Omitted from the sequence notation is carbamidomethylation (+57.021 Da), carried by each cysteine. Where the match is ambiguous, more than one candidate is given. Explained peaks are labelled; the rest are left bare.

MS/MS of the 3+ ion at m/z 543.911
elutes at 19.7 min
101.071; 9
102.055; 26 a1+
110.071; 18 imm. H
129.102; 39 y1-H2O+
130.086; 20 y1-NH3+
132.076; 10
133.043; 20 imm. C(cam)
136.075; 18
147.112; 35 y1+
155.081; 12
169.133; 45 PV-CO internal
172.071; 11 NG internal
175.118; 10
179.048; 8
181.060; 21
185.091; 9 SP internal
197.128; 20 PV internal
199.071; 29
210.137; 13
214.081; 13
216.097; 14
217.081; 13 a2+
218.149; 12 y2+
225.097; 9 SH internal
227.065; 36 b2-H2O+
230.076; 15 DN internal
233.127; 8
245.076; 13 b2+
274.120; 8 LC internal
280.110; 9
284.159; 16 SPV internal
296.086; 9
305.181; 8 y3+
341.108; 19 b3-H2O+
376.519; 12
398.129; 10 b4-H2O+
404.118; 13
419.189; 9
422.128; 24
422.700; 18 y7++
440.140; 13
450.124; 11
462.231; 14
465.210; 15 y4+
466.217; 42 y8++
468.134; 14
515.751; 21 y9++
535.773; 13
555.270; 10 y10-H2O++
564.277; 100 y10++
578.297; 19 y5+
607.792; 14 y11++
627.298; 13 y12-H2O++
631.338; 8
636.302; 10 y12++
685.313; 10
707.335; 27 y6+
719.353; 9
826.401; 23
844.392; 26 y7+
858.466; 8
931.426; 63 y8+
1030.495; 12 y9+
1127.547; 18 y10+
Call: EDNGSPVSHELCSAK, confident, 99%
Chemical formula: C65H104N20O27S | Monoisotopic mass: 1628.7100 Da | Explained intensity: 69% | Backbone bonds with an ion: 13 of 14 | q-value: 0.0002 | Residues whose order the peaks leave open: E1-D2

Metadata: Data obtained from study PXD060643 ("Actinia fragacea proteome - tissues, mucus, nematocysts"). Source species: Actinia fragacea. Conditions of this sample: extract: SDT buffer protein extract, trypsin digest. The protease used was trypsin. For these measurements the instrument was Q Exactive HF.